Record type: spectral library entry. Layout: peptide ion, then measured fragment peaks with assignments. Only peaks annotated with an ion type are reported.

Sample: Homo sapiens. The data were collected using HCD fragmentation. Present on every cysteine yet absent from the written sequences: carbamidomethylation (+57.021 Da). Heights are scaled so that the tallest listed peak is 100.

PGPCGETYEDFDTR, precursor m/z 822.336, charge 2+
102.056/2.9 <imm. E>
112.087/2.7 <imm. R-NH3>
120.081/9.2 <imm. F>
127.087/13.2 <a2>
133.043/11.9 <imm. C(cam)>
136.076/17.0 <imm. Y>
155.082/23.9 <b2>
158.092/3.4 <y1-NH3>
175.119/24.2 <y1>
230.095/11.5 <internal-PC-CO>
252.135/2.1 <b3>
258.090/12.1 <internal-PC>
259.140/3.8 <y2-NH3>
276.167/100.0 <y2>
347.101/2.4 <internal-CGE>
372.131/2.9 <internal-GPCG>
384.170/3.5 <a4>
391.196/3.5 <y3>
412.164/7.7 <b4>
444.153/9.3 <internal-PCGE>
469.184/2.5 <b5>
538.262/17.0 <y4>
598.231/8.1 <b6>
653.292/8.5 <y5>
745.298/9.7 <y12(2+)>
745.798/10.8 <y12(2+) 13C>
782.332/8.9 <y6>
945.400/15.8 <y7>
1046.448/20.3 <y8>
1175.487/3.0 <y9>
1232.514/31.3 <y10>
1368.491/9.5 <b12>
1392.529/15.0 <y11>
1546.621/4.1 <y13>
How sure: 99%

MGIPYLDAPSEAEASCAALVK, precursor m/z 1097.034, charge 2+
169.097/2.2 <internal-AP>
189.070/4.0 <b2>
233.129/23.1 <internal-PY-CO>
246.182/4.8 <y2>
261.123/38.9 <internal-PY>
374.207/16.1 <internal-IPY>
489.233/46.9 <internal-PYLD>
501.343/4.2 <y5>
534.276/4.8 <a5>
560.271/18.8 <internal-PYLDA>
562.269/6.7 <b5>
661.360/4.6 <y6>
666.827/6.9 <y13(2+)>
675.365/5.1 <b6>
702.349/4.2 <y14(2+)>
748.394/5.4 <y7>
819.438/13.8 <y8>
946.457/35.3 <y18(2+)>
1019.528/14.6 <y10>
1088.516/4.5 <prec-NH3(2+)>
1332.648/100.0 <y13>
1403.673/27.3 <y14>
1518.714/37.5 <y15>
1631.797/7.1 <y16>
1891.921/5.5 <y18>
How sure: 99%

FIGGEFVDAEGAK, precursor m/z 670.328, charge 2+
102.055/3.7 <imm. E>
115.050/2.9 <internal-GG>
120.081/90.2 <imm. F>
129.102/7.4 <y1-H2O>
130.086/2.8 <y1-NH3>
147.113/7.8 <y1>
159.076/1.2 <internal-GE-CO>
171.112/2.6 <internal-IG>
187.071/3.4 <internal-GE>
201.123/1.2 <y2-NH3>
218.150/2.7 <y2>
219.149/1.2 <internal-FV-CO>
228.134/1.8 <internal-IGG>
233.164/100.0 <a2>
244.092/9.5 <internal-GGE>
247.144/1.2 <internal-FV>
249.123/3.7 <internal-EF-CO>
257.161/1.6 <y3-H2O>
258.108/1.5 <internal-AEG>
258.144/2.7 <y3-NH3>
261.159/13.9 <b2>
275.171/16.9 <y3>
277.118/5.2 <internal-EF>
286.140/1.2 <internal-VDA>
316.113/2.1 <internal-DAE>
318.180/2.7 <b3>
334.139/2.2 <internal-GEF>
357.176/1.1 <internal-IGGE>
362.171/2.2 <internal-FVD>
373.135/2.4 <internal-DAEG>
386.203/3.4 <y4-H2O>
391.160/8.4 <internal-GGEF>
404.213/11.6 <y4>
433.207/1.4 <internal-GEFV>
475.251/21.1 <y5>
572.268/1.8 <y6-H2O>
590.277/19.7 <y6>
689.346/14.6 <y7>
836.415/14.3 <y8>
965.455/3.1 <y9>
1022.477/7.1 <y10>
1061.487/3.2 <y11-H2O>
1079.499/57.7 <y11>
1192.581/2.2 <y12>
How sure: 99%

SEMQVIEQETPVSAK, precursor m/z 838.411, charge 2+
129.102/100.0 <y1-H2O>
130.086/23.5 <y1-NH3>
147.112/39.1 <y1>
169.133/6.5 <internal-PV-CO>
189.087/27.5 <a2>
197.128/6.7 <internal-PV>
200.139/16.4 <y2-H2O>
201.123/9.2 <y2-NH3>
217.081/83.3 <b2>
218.150/6.3 <y2>
228.134/19.2 <internal-QV>
240.098/6.9 <internal-EQ-H2O>
258.108/20.3 <internal-EQ>
260.106/69.5 <internal-MQ>
266.150/4.7 <internal-PVS-H2O>
284.158/4.4 <internal-PVS>
305.182/37.3 <y3>
348.123/27.5 <b3>
355.199/6.2 <internal-PVSA>
371.191/7.0 <internal-IEQ>
476.179/36.5 <b4>
483.295/4.6 <y5-H2O>
501.302/91.6 <y5>
547.250/4.5 <a5>
557.240/5.2 <b5-H2O>
575.251/17.5 <b5>
602.349/22.7 <y6>
655.853/5.8 <y12-H2O(2+)>
731.393/18.2 <y7>
842.426/15.6 <y8-NH3>
859.442/20.2 <y8>
970.483/7.6 <y9-H2O>
988.489/51.4 <y9>
1084.551/4.9 <y10-NH3>
1101.575/66.1 <y10>
1200.640/26.4 <y11>
1328.688/4.9 <y12>
How sure: 99%

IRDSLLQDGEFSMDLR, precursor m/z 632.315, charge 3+
175.119/74.0 <y1>
271.176/5.3 <y2-NH3>
288.202/100.0 <y2>
302.097/8.8 <internal-DGE>
403.232/6.8 <y3>
534.270/9.1 <y4>
557.338/24.0 <a5>
585.337/64.8 <b5>
621.302/48.2 <y5>
670.423/22.4 <a6>
698.423/57.2 <b6>
703.343/6.8 <y12-H2O(2+)>
768.375/41.4 <y6>
897.402/7.6 <y7>
954.431/11.5 <y8>
998.511/10.6 <b9>
1069.462/21.1 <y9>
1127.562/10.3 <b10>
How sure: 99%